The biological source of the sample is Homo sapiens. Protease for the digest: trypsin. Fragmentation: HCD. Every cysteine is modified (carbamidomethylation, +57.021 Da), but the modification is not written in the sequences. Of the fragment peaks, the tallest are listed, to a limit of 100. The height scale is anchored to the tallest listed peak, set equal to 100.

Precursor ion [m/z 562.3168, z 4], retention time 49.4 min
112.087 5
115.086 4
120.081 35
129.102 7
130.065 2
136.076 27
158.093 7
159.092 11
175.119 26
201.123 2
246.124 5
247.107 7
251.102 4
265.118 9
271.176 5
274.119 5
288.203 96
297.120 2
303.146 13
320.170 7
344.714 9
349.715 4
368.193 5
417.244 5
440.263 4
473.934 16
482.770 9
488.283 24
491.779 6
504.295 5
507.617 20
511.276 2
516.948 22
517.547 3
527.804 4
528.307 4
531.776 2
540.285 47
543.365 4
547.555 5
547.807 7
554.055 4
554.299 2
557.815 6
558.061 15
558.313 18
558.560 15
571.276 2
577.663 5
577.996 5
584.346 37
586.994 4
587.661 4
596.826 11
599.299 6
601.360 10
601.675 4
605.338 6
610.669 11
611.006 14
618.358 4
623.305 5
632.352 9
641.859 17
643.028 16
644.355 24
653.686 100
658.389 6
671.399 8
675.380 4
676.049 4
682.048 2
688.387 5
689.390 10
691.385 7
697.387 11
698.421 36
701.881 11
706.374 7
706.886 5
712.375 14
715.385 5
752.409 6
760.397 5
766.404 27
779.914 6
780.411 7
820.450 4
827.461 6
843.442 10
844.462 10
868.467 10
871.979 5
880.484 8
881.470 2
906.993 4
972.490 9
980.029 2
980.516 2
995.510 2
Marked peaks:
* 112.087 = R-17 immonium
* 120.081 = F immonium
* 136.076 = Y immonium
* 158.093 = y1-17
* 175.119 = y1
* 271.176 = y2-17
* 288.203 = y2
* 303.146 = b2-17
* 320.170 = b2
* 344.714 = b5^2
* 349.715 = y6^2
* 417.244 = y3
* 473.934 = b11^3
* 482.770 = b7^2
* 488.283 = y4
* 516.948 = b12^3
* 527.804 = y9^2
* 528.307 = y9^2 iso1
* 531.776 = b8-17^2
* 540.285 = b8^2
* 557.815 = precursor-18^4
* 558.061 = precursor-17^4
* 558.313 = precursor-17^4 iso1
* 558.560 = precursor-17^4 iso2
* 584.346 = y10^2
* 586.994 = b14^3
* 596.826 = b9^2
* 601.360 = y5
* 605.338 = y15^3
* 610.669 = b15^3
* 611.006 = b15^3 iso1
* 632.352 = b10^2
* 641.859 = y11^2
* 643.028 = y16^3
* 653.686 = b16^3
* 671.399 = b5-17
* 691.385 = b17^3
* 698.421 = y6
* 701.881 = b11-17^2
* 706.374 = y12^2
* 766.404 = b12-17^2
* 779.914 = y13^2
* 780.411 = y13^2 iso1
* 827.461 = y7
* 906.993 = b15-17^2
* 980.029 = b16^2
Candidates, best first:
1. YRLVRFEDLAREPLAEIR (prob. 0.99)
Molecular formula: C101H164N30O28
Monoisotopic mass: 2245.2331 Da
Precursor mass error: +2.2 ppm
Explained intensity: 70%
Measured neutral mass: 2245.238 Da